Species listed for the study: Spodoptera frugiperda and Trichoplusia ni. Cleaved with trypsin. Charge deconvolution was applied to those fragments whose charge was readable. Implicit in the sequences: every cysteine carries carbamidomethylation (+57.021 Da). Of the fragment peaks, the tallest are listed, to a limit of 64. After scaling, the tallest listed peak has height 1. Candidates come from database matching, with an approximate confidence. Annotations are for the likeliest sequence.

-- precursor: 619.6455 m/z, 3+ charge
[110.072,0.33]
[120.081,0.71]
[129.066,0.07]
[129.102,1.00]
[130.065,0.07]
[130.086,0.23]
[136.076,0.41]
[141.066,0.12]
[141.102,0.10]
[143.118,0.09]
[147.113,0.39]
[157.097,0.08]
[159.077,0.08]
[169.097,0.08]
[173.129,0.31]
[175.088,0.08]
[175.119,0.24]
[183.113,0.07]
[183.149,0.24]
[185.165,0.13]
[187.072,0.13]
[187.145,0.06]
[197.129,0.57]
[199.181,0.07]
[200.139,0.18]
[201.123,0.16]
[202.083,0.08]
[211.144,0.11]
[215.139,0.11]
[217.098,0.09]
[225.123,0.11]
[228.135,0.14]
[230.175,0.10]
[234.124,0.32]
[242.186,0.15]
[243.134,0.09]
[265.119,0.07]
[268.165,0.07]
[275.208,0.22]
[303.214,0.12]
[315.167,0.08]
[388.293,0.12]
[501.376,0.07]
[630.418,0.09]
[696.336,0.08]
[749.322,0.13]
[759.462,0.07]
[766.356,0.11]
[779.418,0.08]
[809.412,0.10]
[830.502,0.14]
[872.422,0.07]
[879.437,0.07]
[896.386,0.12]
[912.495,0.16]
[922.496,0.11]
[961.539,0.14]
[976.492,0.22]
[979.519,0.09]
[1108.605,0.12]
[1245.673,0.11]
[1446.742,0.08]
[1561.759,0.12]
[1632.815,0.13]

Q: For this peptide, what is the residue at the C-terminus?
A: Lysine (K).

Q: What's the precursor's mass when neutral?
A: 1855.915 Da, i.e. (m/z − 1.00728) × 3.

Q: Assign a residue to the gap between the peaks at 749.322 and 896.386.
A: The residue mass of phenylalanine (F) is 147.068, which matches the gap of 147.064.

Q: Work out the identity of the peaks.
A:
m/z 147.113: y1 +K
m/z 275.208: y2 +K
m/z 388.293: y3 +L
m/z 501.376: y4 +I
m/z 630.418: y5 +E
m/z 759.462: y6 +E
m/z 830.502: y7 +A
m/z 961.539: y8 +M
m/z 1108.605: y9 +F
m/z 1245.673: y10 +H
m/z 1446.742: y12 +SN
m/z 1561.759: y13 +D
m/z 1632.815: y14 +A
m/z 225.123: b2 +[Gln->pyro-Glu]-QL
m/z 749.322: b7
m/z 896.386: b8 +F
m/z 129.102: y1-H2O
m/z 130.086: y1-NH3
m/z 197.129: a2
m/z 268.165: a3
m/z 110.072: immonium H
m/z 120.081: immonium F

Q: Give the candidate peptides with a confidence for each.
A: [Gln->pyro-Glu]-QLADSNHFMAEEILKK
Assignment confidence: 99%

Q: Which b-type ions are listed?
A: b2, b7 and b8.

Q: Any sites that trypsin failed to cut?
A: 1, after K15.